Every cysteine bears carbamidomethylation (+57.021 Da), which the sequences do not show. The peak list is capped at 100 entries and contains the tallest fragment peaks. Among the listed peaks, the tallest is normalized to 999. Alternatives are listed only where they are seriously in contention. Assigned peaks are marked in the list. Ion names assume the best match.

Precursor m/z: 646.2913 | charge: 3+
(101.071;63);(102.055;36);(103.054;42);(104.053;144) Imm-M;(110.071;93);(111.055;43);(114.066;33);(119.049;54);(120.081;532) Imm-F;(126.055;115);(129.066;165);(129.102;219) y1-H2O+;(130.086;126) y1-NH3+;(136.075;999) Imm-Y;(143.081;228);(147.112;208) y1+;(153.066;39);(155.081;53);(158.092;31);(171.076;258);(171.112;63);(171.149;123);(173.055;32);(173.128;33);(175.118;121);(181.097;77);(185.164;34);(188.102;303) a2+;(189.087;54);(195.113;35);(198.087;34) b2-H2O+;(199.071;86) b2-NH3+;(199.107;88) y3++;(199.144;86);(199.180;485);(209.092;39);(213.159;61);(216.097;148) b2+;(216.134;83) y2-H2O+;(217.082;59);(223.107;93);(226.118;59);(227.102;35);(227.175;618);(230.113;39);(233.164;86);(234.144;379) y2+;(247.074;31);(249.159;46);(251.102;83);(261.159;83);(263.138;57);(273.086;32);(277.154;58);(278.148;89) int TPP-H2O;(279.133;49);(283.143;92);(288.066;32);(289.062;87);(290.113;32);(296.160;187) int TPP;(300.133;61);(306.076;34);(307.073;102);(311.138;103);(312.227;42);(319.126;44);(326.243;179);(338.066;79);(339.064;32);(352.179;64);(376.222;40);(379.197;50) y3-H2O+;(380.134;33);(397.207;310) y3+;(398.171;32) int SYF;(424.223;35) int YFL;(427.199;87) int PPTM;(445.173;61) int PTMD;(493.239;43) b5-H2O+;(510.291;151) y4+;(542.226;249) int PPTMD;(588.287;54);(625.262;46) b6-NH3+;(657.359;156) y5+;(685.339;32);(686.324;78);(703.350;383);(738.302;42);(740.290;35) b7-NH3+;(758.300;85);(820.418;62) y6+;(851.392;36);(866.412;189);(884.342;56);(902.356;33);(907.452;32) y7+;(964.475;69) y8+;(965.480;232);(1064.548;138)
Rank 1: NTPPTMDTDGSYFLYSK 0.99
Modified residues: none; Theoretical neutral mass: 1935.8560 Da; Explained intensity: 44%; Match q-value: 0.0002; Precursor neutral mass: 1935.852 Da

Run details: Sampled organism(s): Rattus norvegicus. Sample details: method: nanoLC-MS/MS, data-dependent acquisition, label-free. Protein digestion was performed with trypsin.